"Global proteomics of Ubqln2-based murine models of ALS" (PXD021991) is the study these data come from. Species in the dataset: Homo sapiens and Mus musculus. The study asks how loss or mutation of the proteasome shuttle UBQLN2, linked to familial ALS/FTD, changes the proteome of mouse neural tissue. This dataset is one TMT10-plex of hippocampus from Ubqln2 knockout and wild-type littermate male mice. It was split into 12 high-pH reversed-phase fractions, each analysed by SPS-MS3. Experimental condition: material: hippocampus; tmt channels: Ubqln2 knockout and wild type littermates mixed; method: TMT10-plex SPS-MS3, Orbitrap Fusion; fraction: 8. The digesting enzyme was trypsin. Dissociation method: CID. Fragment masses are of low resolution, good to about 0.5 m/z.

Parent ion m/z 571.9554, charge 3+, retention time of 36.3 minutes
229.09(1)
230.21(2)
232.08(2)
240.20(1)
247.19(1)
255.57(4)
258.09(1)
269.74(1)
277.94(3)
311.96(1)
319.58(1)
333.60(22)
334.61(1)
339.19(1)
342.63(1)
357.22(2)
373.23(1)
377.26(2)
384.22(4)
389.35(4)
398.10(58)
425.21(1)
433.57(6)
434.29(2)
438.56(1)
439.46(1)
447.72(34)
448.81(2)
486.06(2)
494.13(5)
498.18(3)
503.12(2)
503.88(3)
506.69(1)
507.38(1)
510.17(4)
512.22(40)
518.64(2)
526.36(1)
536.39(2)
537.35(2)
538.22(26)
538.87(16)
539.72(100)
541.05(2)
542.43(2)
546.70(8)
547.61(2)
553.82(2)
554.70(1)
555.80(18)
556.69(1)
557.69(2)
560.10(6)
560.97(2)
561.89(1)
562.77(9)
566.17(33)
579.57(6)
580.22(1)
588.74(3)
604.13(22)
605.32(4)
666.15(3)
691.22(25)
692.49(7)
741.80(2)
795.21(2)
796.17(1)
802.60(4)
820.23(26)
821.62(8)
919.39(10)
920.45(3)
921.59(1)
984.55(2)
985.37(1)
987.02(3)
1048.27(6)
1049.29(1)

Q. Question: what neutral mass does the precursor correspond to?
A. In daltons, 1712.844, from (m/z − 1.00728) × 3.

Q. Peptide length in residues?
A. Residue count: 13.

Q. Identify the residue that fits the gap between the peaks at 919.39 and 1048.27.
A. Difference 128.88, in line with glutamate (E) (residue mass 129.04).

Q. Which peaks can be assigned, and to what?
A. 398.10 [b5++] | 512.22 [b7++] | 447.72 [b6++] | 566.17 [precursor-H2O+++] | 538.22 [b3] | 820.23 [y7] | 691.22 [y6] | 333.60 [b4++] | 604.13 [y5 or b9++] | 555.80 [b8++] | 919.39 [y8] | 546.70 [b8-H2O++] | 1048.27 [y9] | 384.22 [b2-NH3] | 510.17 [a3] | 666.15 [b4] | 920.45 [y8 13C] | 588.74 [y10++] | 741.80 [b11++] | 503.12 [b7-H2O++] | 1049.29 [y9 13C]

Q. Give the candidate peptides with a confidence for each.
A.
- [+229.1629]-NGHQEVESPFQGR (99%)

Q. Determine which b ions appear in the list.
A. b3, b4, b5, b6, b7, b8 and b11.